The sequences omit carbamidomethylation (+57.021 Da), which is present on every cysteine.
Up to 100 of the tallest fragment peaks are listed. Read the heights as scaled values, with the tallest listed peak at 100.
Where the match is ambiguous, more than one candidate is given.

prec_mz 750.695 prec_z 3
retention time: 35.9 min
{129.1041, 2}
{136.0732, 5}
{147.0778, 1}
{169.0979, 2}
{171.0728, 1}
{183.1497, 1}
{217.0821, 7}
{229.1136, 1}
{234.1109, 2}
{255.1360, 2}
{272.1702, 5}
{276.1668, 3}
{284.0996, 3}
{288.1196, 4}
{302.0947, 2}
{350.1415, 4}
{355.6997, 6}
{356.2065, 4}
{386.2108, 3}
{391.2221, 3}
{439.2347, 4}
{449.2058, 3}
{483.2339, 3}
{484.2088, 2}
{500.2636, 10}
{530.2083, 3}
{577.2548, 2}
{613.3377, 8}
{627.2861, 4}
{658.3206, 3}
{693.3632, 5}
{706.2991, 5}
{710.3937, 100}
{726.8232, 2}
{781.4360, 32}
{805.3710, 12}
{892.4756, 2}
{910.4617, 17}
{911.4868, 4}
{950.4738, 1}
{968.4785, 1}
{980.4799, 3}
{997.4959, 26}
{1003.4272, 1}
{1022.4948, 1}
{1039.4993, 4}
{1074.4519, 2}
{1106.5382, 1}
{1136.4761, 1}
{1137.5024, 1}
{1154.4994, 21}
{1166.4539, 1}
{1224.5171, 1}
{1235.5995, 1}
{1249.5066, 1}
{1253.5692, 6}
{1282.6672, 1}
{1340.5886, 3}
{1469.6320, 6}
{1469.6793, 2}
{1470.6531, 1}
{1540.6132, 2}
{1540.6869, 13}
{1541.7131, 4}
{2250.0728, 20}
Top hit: FKEGDEVYADVSEAPLNNPR (0.99)
Molecular formula: C98H148N26O35 | Cleavages seen: 13 of 19 | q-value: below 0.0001 | Order not fixed by the main ion series: F1-K2, E3-D5, Y8-D10, P19-R20
Fragment ions:
- y2, 272.17
- y3, 386.21
- y4, 500.26
- y5, 613.34
- y6, 710.39
- y6²⁺, 355.70
- y7, 781.44
- y7²⁺, 391.22
- y8, 910.46
- y9, 997.50
- b2, 276.17
- b5, 577.25
- b6, 706.30
- b7, 805.37
- b10, 1154.50
- b11, 1253.57
- b11²⁺, 627.29
- b12, 1340.59
- b13, 1469.63
- b14, 1540.69
- y4-NH3, 483.23
- y6-NH3, 693.36
- y8-H2O, 892.48
- y9-NH3, 980.48
- b10-H2O, 1136.48
- b13-NH3²⁺, 726.82
- internal-AP, 169.10
- internal-SE, 217.08
- internal-SEA, 288.12
- internal-EGD, 302.09
- imm. Y, 136.07

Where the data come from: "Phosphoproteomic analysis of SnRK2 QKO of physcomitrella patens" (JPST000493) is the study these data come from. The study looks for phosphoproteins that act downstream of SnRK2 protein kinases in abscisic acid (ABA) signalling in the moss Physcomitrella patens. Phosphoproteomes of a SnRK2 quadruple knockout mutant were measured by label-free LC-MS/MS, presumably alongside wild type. Conditions of this sample: organism: Physcomitrella patens. Protease: trypsin. Spectra from TripleTOF 5600.